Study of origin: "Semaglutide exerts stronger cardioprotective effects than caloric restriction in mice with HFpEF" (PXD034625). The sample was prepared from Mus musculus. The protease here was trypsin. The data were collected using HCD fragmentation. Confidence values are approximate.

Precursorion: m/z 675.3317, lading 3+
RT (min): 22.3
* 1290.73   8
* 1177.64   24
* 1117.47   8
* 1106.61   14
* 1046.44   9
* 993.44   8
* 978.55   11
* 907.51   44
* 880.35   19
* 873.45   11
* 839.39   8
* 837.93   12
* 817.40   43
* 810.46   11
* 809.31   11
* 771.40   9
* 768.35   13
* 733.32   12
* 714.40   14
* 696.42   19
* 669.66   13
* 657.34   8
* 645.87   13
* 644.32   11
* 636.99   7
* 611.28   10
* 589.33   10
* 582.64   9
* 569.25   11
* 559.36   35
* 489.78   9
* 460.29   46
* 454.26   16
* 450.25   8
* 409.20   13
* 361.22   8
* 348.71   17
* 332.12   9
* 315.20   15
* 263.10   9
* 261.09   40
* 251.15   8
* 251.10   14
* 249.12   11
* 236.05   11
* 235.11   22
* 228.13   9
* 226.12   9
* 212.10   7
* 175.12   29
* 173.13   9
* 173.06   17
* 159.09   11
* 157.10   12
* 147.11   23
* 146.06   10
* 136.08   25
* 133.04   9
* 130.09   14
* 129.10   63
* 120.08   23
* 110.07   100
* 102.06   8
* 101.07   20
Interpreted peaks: -
Possible peptides: no confident match